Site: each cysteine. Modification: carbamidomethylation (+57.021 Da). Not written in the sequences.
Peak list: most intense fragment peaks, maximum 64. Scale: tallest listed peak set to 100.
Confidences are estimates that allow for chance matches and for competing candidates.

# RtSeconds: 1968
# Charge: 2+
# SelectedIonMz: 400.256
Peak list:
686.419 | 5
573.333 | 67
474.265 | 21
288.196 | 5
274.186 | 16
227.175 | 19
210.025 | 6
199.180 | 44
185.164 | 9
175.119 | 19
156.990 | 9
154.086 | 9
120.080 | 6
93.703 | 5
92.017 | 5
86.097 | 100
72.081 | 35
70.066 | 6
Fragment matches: y1 +R 175.119; y2 +V 274.186; y4 +AE 474.265; y5 +V 573.333; y6 +L 686.419; b2 +IL 227.175; a2 199.180; immonium V 72.081; immonium L/I 86.097
Peptide: ILVAEVR (confident)
Modifications: none
Monoisotopic mass: 798.4963 Da
Matched intensity: 85%
Bonds covered: 5 of 6
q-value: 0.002
Protein: Maltooligosyl trehalose synthase (RAM_13175, A0A9R0NV42)
Residues: 328-334
Taxon: Amycolatopsis mediterranei
Neutral mass: 798.497 Da

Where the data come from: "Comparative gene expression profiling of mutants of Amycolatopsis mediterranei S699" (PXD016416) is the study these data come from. The sample under study is from Amycolatopsis mediterranei S699. The sample: material: cells. The digesting enzyme was trypsin. Data were collected on Q Exactive.